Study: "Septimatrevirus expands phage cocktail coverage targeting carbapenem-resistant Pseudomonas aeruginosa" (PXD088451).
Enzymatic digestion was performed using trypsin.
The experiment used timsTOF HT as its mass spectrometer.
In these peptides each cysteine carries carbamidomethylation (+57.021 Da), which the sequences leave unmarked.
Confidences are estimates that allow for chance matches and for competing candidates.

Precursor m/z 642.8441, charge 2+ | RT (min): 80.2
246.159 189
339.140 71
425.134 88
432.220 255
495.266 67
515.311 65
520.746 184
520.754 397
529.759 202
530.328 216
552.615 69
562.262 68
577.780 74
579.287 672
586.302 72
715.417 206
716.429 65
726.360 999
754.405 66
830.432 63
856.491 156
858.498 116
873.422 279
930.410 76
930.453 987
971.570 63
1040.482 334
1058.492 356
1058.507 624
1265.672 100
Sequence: ILQGFFFADAR (confidence 65%); or LLQGFFFADAR (confidence 30%)
These differ only by I and L, which have the same mass.
Assigned peaks (best match): 726.360 = y6, 930.453 = y8, 579.287 = y5, 1058.507 = y9, 520.754 = y9-H2O++, 1040.482 = y9-H2O, 873.422 = y7, 432.220 = y4, 529.759 = y9++, 246.159 = y2, 577.780 = y10-NH3++, 586.302 = y10++, 562.262 = y5-NH3